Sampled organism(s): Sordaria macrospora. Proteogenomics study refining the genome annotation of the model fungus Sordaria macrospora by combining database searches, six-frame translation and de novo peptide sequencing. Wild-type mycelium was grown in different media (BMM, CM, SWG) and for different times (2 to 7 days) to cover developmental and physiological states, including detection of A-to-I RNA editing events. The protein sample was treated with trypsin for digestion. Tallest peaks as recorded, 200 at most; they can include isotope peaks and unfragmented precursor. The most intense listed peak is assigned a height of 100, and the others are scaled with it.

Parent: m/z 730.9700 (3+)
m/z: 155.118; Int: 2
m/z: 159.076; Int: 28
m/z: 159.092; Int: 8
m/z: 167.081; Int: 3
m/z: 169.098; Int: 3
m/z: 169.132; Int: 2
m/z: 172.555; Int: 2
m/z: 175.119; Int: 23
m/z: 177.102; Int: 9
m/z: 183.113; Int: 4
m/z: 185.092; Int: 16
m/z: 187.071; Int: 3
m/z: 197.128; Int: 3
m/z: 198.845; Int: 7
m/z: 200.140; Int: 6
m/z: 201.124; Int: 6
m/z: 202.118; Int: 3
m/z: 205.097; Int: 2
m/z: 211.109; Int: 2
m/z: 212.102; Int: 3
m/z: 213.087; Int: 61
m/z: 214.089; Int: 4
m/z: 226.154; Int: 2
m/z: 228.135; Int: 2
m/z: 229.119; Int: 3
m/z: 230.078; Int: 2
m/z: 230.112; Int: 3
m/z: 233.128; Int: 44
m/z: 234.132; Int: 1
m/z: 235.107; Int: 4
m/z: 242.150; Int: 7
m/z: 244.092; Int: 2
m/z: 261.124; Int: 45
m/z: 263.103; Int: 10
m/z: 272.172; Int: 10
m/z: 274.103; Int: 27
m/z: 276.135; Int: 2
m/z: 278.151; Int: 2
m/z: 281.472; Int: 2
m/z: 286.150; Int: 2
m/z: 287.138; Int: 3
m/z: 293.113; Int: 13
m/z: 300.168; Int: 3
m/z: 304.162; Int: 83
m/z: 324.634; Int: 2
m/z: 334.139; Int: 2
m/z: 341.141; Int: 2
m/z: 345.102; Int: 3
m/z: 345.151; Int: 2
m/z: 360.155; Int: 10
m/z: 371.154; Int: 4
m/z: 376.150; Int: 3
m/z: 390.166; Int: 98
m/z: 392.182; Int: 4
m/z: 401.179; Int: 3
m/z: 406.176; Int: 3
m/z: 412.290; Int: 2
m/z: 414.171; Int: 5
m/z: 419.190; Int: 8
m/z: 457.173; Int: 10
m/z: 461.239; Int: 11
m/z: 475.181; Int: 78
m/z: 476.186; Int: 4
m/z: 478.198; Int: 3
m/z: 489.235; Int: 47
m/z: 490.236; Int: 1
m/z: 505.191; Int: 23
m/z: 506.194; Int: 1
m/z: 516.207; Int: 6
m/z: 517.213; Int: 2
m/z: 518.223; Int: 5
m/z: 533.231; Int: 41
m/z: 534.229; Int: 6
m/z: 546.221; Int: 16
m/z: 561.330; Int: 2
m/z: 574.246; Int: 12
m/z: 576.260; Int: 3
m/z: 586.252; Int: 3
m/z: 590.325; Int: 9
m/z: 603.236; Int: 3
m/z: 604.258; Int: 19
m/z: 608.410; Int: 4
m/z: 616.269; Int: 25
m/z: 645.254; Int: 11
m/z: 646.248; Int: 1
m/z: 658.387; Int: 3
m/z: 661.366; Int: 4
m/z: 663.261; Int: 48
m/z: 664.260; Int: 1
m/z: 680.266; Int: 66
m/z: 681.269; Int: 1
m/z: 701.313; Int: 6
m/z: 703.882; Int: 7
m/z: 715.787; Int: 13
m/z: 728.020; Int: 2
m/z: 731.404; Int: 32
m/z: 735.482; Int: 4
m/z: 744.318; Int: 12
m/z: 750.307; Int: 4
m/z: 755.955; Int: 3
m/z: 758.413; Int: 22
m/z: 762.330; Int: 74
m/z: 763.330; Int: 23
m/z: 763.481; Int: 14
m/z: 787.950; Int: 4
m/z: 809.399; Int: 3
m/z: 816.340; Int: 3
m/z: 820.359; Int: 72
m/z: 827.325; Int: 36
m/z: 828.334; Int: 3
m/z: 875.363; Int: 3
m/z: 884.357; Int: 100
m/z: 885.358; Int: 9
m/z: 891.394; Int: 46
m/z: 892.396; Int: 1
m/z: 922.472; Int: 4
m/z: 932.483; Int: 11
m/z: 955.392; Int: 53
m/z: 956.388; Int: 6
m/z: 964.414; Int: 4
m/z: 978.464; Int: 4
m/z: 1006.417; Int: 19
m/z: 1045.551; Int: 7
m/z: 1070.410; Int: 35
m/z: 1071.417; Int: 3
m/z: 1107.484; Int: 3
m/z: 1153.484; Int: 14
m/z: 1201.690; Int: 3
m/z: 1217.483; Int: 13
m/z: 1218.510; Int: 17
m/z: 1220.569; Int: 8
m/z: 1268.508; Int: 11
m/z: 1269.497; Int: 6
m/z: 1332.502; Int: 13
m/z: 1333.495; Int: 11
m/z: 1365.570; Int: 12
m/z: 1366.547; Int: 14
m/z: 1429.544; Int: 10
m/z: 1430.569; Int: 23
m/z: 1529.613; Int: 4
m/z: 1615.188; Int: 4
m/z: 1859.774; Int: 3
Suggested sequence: SADPYEVPDFDAGFM(ox)NDER (confidence 0.99)
Calculated mass: 2189.8848 Da; Precursor mass error: +1.5 ppm; Cleavages seen: 16 of 18; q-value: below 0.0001; Taxon: Sordaria macrospora; Observed mass: 2189.888 Da; Stretches of unproven order: S1-A2, Y5-E6
Fragment annotation:
b2: 159.076
int. VP-CO: 169.132
y1: 175.119
int. GF-CO: 177.102
int. DP-CO: 185.092
int. AD: 187.071
int. VP: 197.128
int. EV-CO: 201.124
int. GF: 205.097
int. EV-H2O: 211.109
int. DP: 213.087
int. DP+i: 214.089
int. EV: 229.119
int. ND: 230.078
int. PY-CO: 233.128
int. PY-CO+i: 234.132
int. DF-CO: 235.107
int. DAG: 244.092
int. PY: 261.124
int. DF: 263.103
b3: 274.103
int. AGF: 276.135
y2-H2O: 286.150
y2-NH3: 287.138
int. YE: 293.113
y2: 304.162
int. FDA: 334.139
int. PDF: 360.155
b4: 371.154
int. DPY: 376.150
int. PYE: 390.166
int. YEV: 392.182
y3-H2O: 401.179
y6²⁺: 414.171
y3: 419.190
int. PDFD: 475.181
int. PDFD+i: 476.186
y8²⁺: 478.198
int. PYEV: 489.235
int. PYEV+i: 490.236
int. DPYE: 505.191
int. DPYE+i: 506.194
b5-H2O: 516.207
b5-H2O+i: 517.213
y4: 533.231
int. PDFDA: 546.221
int. PDFDAG: 603.236
y5-CH4SO: 616.269
b6-H2O: 645.254
b6: 663.261
b6+i: 664.260
y5: 680.266
y5+i: 681.269
int. PYEVPD: 701.313
b7-H2O: 744.318
b7: 762.330
y6-CH4SO: 763.330
y7-CH4SO: 820.359
y6: 827.325
y6+i: 828.334
y7: 884.357
y7+i: 885.358
y8-CH4SO: 891.394
y8-CH4SO+i: 892.396
y8: 955.392
y8+i: 956.388
y9-CH4SO: 1006.417
y9: 1070.410
y9+i: 1071.417
y10-CH4SO: 1153.484
y10: 1217.483
b11-H2O: 1218.510
y11-CH4SO: 1268.508
y11: 1332.502
y11+i: 1333.495
y12-CH4SO: 1365.570